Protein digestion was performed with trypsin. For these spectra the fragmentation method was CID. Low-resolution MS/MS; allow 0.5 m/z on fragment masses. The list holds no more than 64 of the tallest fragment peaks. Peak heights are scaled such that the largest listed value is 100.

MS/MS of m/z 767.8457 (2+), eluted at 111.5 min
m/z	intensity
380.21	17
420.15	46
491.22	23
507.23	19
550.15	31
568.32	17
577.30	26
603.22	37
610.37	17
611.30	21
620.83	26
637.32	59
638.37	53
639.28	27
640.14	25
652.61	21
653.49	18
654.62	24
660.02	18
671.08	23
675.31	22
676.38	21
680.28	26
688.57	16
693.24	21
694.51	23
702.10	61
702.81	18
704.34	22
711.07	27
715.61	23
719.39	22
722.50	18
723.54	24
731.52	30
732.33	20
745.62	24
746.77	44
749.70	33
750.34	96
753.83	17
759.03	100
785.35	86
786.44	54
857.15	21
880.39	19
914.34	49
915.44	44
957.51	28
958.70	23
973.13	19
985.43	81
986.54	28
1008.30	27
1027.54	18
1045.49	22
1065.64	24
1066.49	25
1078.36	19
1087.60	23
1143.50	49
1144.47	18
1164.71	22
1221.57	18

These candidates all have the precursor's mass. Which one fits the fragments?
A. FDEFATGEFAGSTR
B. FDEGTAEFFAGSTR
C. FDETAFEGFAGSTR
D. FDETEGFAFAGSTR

Candidate B. The matched b and y ions number 7 for A, 11 for B, 6 for C and 5 for D.

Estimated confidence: 99%
Fragment ions:
  420.15 y4+
  491.22 y5+
  785.35 y7+
  914.34 y8+
  985.43 y9+
  1143.50 y11+
  694.51 y13++
  550.15 b5+
  750.34 b7+
  603.22 b6-H2O+
  759.03 parent-H2O++
  786.44 y7+ isotope
  986.54 y9+ isotope
  1144.47 y11+ isotope